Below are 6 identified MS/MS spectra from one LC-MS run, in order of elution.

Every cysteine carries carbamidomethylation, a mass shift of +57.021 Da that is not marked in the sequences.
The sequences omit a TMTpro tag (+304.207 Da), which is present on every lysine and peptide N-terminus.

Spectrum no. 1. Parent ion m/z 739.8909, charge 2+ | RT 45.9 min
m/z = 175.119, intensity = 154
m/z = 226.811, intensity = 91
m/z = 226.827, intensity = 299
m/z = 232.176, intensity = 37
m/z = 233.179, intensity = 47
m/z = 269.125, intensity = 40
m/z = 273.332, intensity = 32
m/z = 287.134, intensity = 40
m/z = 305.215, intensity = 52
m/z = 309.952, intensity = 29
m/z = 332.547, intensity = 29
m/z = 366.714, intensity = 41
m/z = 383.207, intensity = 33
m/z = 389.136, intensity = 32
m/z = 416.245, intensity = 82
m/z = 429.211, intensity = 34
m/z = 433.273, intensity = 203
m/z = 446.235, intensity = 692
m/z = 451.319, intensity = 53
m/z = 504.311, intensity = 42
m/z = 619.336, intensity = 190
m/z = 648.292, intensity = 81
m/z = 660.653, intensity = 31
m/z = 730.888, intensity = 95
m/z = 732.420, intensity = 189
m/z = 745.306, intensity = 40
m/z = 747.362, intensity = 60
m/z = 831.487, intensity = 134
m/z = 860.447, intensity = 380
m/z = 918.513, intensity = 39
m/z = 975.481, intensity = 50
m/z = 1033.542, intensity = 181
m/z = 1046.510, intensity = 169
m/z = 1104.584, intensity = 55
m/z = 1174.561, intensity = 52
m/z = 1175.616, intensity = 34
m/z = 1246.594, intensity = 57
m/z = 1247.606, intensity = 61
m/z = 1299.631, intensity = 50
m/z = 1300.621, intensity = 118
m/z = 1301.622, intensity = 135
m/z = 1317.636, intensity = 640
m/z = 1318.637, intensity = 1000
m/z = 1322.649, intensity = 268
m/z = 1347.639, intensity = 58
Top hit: QADLVSDAAER, 99%
Order not fixed by the main ion series: none
Ion assignments: 175.119: y(1) | 287.134: y(2)-NH3 | 305.215: cleaved tag | 429.211: y(4)-NH3 | 433.273: b(1) | 446.235: y(4) | 504.311: b(2) | 619.336: b(3) | 648.292: y(6) | 730.888: precursor-H2O(2+) | 732.420: b(4) | 747.362: y(7) | 831.487: b(5) | 860.447: y(8) | 918.513: b(6) | 975.481: y(9) | 1033.542: b(7) | 1046.510: y(10) | 1104.584: b(8) | 1175.616: b(9)

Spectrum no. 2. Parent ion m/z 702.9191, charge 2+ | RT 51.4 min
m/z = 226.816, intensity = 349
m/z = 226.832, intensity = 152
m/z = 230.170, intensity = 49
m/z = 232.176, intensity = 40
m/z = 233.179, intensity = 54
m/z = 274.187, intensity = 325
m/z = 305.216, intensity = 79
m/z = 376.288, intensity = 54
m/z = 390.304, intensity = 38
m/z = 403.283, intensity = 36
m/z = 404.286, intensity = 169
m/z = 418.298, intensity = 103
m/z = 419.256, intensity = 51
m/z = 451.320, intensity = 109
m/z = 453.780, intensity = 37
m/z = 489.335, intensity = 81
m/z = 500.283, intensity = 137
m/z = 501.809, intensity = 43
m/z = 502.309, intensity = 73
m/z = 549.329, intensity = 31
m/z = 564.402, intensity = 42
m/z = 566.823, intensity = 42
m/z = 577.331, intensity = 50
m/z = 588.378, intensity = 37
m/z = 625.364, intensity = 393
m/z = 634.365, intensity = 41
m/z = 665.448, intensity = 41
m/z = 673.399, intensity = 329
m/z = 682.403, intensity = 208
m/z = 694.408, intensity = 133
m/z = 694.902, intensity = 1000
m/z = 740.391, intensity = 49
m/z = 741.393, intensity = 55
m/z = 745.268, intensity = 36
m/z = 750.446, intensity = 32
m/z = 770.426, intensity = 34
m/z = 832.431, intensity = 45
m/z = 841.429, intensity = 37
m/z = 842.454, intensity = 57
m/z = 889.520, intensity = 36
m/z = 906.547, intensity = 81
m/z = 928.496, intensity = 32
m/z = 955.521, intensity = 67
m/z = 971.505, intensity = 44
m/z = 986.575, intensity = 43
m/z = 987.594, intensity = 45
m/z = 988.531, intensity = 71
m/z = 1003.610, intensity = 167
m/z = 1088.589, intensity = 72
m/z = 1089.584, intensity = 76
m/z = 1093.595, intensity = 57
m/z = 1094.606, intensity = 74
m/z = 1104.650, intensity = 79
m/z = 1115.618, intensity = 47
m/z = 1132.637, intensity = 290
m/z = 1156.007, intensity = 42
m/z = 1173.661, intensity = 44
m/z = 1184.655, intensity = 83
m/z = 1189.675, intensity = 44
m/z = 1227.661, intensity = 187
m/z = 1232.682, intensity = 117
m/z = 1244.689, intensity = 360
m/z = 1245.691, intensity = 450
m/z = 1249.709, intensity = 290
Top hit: NSAYTLK, 90%
Order not fixed by the main ion series: S2-A3
Ion assignments: 305.216: cleaved tag | 419.256: b(1) | 451.320: y(1) | 549.329: a(3) | 564.402: y(2) | 577.331: b(3) | 665.448: y(3) | 694.408: precursor-NH3(2+) | 740.391: b(4) | 841.429: b(5) | 986.575: y(6)

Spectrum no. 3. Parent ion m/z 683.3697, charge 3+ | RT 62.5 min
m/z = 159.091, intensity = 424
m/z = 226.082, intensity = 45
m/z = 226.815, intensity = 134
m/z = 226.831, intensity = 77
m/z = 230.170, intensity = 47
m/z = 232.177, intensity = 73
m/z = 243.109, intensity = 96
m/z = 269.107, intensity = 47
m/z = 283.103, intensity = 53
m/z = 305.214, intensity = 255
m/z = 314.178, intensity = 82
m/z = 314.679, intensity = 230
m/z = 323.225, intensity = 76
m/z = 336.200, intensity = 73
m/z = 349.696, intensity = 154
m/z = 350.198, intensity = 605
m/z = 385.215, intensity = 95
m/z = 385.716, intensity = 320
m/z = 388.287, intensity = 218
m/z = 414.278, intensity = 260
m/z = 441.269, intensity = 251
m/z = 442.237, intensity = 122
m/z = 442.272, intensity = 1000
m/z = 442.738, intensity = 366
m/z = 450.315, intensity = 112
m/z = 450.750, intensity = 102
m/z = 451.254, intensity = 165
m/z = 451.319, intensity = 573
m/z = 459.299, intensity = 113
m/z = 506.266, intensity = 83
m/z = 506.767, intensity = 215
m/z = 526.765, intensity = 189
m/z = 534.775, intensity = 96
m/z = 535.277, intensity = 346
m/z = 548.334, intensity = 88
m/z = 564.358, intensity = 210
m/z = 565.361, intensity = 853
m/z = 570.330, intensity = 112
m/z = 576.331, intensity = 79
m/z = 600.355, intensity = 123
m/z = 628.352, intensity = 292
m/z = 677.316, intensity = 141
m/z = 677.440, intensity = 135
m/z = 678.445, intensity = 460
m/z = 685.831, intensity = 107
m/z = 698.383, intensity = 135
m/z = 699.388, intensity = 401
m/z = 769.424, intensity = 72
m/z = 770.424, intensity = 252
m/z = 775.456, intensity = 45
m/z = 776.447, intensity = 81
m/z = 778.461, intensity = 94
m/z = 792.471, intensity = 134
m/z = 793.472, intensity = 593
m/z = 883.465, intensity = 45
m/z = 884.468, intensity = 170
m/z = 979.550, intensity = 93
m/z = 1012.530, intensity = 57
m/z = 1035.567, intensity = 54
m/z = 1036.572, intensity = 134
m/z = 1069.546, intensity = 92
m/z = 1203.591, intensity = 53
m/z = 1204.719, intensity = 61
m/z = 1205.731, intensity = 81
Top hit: HWAANQGWDLNK, 99%
Order not fixed by the main ion series: none
Ion assignments: 159.091: imm(W) | 243.109: internal NQ | 305.214: cleaved tag | 314.679: b(2)(2+) | 350.198: b(3)(2+) | 385.716: b(4)(2+) | 414.278: a(1) | 442.272: b(1) | 442.738: b(5)(2+) | 451.319: y(1) | 506.767: b(6)(2+) | 526.765: b(7)-NH3(2+) | 535.277: b(7)(2+) | 548.334: y(2)-NH3 | 565.361: y(2) | 600.355: a(2) | 628.352: b(2) | 677.316: b(9)-NH3(2+) | 678.445: y(3) | 685.831: b(9)(2+) | 699.388: b(3) | 770.424: b(4) | 775.456: y(4)-H2O | 776.447: y(4)-NH3 | 793.472: y(4) | 884.468: b(5) | 979.550: y(5) | 1012.530: b(6) | 1036.572: y(6) | 1069.546: b(7)

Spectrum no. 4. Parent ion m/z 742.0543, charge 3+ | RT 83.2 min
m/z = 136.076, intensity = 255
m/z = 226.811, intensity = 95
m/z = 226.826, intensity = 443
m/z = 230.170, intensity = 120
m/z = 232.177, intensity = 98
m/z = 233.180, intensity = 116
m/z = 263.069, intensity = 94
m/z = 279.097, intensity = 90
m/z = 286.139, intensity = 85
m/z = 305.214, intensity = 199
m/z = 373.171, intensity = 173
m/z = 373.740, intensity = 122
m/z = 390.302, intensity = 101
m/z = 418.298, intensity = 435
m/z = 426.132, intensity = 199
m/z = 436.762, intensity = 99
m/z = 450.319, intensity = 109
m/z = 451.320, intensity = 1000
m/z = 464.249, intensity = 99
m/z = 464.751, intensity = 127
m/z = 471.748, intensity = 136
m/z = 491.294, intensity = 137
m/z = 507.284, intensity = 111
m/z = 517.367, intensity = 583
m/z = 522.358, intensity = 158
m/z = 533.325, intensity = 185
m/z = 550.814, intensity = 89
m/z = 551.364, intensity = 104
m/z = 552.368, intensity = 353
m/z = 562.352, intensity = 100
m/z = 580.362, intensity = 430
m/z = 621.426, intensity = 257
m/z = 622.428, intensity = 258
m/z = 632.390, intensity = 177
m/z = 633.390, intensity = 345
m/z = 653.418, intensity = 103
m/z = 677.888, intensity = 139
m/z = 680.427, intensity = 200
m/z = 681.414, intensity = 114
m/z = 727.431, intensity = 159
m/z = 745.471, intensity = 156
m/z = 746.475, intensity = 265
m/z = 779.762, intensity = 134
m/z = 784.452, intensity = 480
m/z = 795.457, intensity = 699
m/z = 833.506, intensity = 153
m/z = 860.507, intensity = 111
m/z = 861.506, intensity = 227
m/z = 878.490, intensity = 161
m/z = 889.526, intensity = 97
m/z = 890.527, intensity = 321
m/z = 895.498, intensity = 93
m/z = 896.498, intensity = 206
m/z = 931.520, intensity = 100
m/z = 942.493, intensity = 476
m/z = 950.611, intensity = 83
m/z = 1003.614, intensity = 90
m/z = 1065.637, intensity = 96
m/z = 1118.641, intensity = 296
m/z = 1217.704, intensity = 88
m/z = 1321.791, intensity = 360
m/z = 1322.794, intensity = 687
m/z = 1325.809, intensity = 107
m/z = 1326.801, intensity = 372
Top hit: LVYDM(ox)YSTFGFEK, 99%
Order not fixed by the main ion series: Y6-T8
Ion assignments: 136.076: imm(Y) | 305.214: cleaved tag | 390.302: a(1) | 418.298: b(1) | 426.132: internal YDM(ox) | 451.320: y(1) | 517.367: b(2) | 562.352: y(2)-H2O | 580.362: y(2) | 680.427: b(3) | 727.431: y(3) | 784.452: y(4) | 795.457: b(4) | 878.490: b(5)-CH4SO | 931.520: y(5) | 942.493: b(5)
Likely also present: LTNLSGIDVLTNETK, 3+, precursor 742.77. Ions: 552.368: y(2) | 633.390: b(3) | 681.414: y(3) | 746.475: b(4) | 833.506: b(5) | 890.527: b(6) | 896.498: y(5) | 1003.614: b(7) | 1118.641: b(8) | 1217.704: b(9)

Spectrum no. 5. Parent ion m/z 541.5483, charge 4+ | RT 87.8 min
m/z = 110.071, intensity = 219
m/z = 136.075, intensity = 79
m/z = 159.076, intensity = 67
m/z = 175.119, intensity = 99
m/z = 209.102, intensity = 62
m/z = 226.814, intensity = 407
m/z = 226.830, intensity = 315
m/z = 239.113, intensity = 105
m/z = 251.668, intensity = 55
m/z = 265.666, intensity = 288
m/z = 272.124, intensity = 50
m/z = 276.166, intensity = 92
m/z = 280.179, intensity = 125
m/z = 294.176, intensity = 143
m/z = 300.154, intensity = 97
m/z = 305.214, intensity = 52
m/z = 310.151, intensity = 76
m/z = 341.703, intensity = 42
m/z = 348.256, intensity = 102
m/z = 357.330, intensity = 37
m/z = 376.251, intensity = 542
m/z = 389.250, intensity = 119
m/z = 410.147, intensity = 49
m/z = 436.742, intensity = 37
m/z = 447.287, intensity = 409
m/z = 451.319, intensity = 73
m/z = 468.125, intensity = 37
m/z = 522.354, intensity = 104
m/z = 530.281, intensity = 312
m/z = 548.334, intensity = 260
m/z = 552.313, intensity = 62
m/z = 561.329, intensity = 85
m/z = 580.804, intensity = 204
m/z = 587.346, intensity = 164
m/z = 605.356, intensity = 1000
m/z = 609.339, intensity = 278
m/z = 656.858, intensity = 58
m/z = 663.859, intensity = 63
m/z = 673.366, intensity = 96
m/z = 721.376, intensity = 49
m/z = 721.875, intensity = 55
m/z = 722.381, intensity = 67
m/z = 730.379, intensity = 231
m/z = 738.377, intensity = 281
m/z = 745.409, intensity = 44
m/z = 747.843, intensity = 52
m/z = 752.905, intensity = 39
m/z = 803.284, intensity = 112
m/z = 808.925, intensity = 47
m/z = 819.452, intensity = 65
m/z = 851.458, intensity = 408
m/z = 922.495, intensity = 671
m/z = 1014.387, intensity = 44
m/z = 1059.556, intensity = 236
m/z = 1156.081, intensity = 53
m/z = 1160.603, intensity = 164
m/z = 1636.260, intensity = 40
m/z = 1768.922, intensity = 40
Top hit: AATGVDALTHAIEGYITR, 99%
Order not fixed by the main ion series: A7-L8
Ion assignments: 110.071: imm(H) | 136.075: imm(Y) | 159.076: internal TG | 175.119: y(1) | 209.102: internal HA | 239.113: internal TH | 272.124: internal GVD | 276.166: y(2) | 300.154: internal DAL | 305.214: cleaved tag | 310.151: internal THA | 348.256: a(1) | 376.251: b(1) | 389.250: y(3) | 447.287: b(2) | 530.281: y(9)(2+) | 548.334: b(3) | 552.313: y(4) | 580.804: y(10)(2+) | 587.346: b(4)-H2O | 605.356: b(4) | 609.339: y(5) | 656.858: b(11)(2+) | 663.859: y(12)-H2O(2+) | 721.376: y(13)-H2O(2+) | 721.875: y(13)-H2O(2+) iso1 | 722.381: y(13)-H2O(2+) iso2 | 730.379: y(13)(2+) | 738.377: y(6) | 819.452: b(6) | 851.458: y(7) | 922.495: y(8) | 1059.556: y(9) | 1160.603: y(10)

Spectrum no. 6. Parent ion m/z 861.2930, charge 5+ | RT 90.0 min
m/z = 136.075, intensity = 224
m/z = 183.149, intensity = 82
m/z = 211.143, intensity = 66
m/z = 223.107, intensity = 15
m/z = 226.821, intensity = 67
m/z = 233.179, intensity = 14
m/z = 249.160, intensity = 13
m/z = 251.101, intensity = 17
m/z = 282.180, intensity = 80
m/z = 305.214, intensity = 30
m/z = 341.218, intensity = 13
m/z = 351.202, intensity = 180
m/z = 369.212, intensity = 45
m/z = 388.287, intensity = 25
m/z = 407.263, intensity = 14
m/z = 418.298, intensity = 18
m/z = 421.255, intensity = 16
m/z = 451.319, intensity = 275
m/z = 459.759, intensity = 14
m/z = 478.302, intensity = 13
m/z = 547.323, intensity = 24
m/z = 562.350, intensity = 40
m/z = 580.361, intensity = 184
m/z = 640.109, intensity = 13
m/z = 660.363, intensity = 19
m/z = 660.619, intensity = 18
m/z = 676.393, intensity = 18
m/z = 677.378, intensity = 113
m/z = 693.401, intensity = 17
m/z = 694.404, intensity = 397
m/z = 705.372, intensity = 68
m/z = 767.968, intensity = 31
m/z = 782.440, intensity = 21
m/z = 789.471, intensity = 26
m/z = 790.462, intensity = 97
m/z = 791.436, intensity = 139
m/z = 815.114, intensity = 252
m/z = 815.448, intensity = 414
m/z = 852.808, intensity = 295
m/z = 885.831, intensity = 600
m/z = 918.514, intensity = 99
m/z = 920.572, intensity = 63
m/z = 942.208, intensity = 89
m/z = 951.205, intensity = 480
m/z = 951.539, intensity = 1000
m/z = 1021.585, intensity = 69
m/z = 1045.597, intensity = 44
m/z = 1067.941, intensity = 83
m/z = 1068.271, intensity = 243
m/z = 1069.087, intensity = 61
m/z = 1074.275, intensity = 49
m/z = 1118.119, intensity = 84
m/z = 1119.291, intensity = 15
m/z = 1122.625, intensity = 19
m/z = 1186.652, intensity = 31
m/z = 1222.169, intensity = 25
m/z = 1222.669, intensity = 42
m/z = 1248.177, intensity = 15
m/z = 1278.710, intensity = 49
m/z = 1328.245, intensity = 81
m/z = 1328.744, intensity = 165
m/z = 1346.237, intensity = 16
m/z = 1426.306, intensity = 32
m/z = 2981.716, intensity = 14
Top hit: LIEEEALKENTQEVHAIVPVPIASYLLNEK, 90%
Order not fixed by the main ion series: I2-E4, A6-K8, E9-V14, P19-V20, P21-Y25
Ion assignments: 136.075: imm(Y) | 183.149: internal PI-CO | 211.143: internal PI | 223.107: internal SY-CO | 251.101: internal SY | 282.180: internal PIA | 305.214: cleaved tag | 341.218: internal LLN | 369.212: internal PIAS | 407.263: internal PVPI | 418.298: b(1) | 421.255: internal VHAI | 451.319: y(1) | 478.302: internal PVPIA | 562.350: y(2)-H2O | 580.361: y(2) | 676.393: y(3)-H2O | 677.378: y(3)-NH3 | 694.404: y(3) | 767.968: b(8)(2+) | 789.471: b(4) | 790.462: y(4)-NH3 | 791.436: b(15)(3+) | 815.114: b(16)(3+) | 815.448: b(16)(3+) iso1 | 852.808: b(17)(3+) | 885.831: b(18)(3+) | 918.514: b(5) | 920.572: y(5) | 951.205: b(20)(3+) | 951.539: b(20)(3+) iso1 | 1118.119: b(14)(2+) | 1186.652: b(15)(2+) | 1222.169: b(16)(2+) | 1222.669: b(16)(2+) iso1 | 1278.710: b(17)(2+) | 1328.245: b(18)(2+) | 1328.744: b(18)(2+) iso1 | 1426.306: b(20)(2+)

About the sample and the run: For digestion, trypsin was used. Instrument for these spectra: Orbitrap Fusion Lumos.